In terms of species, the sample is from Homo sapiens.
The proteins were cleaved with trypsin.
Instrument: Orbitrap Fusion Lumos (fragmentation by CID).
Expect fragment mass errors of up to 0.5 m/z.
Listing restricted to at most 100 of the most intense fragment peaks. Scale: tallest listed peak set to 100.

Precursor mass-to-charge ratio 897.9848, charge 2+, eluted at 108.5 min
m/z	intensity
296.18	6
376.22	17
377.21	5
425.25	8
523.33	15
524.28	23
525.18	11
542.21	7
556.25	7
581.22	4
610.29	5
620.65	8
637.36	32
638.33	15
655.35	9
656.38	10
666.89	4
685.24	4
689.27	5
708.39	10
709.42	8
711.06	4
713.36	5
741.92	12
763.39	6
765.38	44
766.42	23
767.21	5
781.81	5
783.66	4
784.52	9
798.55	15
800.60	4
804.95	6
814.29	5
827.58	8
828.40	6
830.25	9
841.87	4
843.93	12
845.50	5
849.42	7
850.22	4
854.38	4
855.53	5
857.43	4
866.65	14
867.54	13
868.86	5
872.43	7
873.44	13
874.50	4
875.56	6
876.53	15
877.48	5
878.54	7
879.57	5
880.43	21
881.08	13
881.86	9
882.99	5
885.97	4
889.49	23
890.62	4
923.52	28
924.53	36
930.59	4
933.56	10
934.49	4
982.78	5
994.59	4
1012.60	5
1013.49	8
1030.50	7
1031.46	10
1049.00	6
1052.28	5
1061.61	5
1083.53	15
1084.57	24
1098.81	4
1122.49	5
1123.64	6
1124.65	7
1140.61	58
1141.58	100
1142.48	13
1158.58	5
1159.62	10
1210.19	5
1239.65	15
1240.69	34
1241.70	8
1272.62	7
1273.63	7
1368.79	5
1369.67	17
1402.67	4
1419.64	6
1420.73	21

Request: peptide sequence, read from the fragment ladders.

Neutral precursor mass: 1793.955 Da, from m/z 897.9848 at charge 2+.

y ions: C-terminus first, starting mass water plus a proton (19.018):
y1 376.22: +357.20 = K(+229.16)
y2 523.33: +147.11 = F
y3 637.36: +114.03 = N
y4 708.39: +71.03 = A
y5 765.38: +56.99 = G
y6 866.65: +101.27 = T
y7 923.52: +56.87 = G
y8 1083.53: +160.01 = C(+57.02)
y9 1140.61: +57.08 = G
y10 1239.65: +99.04 = V
y11 1368.79: +129.14 = E
How far from the last y ion to MH+? 426.17 = a gap, not read here

Starting from a proton (1.007), the b series reads from the N-terminus:
b? 556.25: +555.24 = a gap, not read here
b? 655.35: +99.10 = V
b? 872.43: +217.08 = tentatively C(+57.02) + G, order unknown
b? 1030.50: +158.07 = tentatively A + S, or G + T, order unknown
b? 1158.58: +128.08 = tentatively Q, or A + G, order unknown
b? 1272.62: +114.04 = N
b? 1419.64: +147.02 = F
Mass difference, last b ion to MH+ minus H2O: 357.31 = K(+229.16)

Partial sequence: <gap 426.17>EVGC(cam)GTGANFK(tmt).

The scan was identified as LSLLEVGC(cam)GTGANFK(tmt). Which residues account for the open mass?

426.17 = LSLL (calculated 426.284)
Whole peptide: calculated 1793.955 Da, measured 1793.955.

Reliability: confident, 99%
Explained peaks:
y9: 1140.61
y5: 765.38
y3: 637.36
y7: 923.52
y5 13C: 766.42
y1: 376.22
y10: 1239.65
y2: 523.33
y3 13C: 638.33
y8: 1083.53
y6: 866.65
y4: 708.39
b6: 655.35
y6-17: 849.42
b5: 556.25
b10: 1030.50
b8: 872.43
b13: 1272.62
b13 13C: 1273.63
b3-18: 296.18
b14: 1419.64
b12: 1158.58
y11: 1368.79
y1 13C: 377.21
y9-18: 1122.49
b10-18: 1012.60
b14-17: 1402.67
b8-18: 854.38
y6-17 13C: 850.22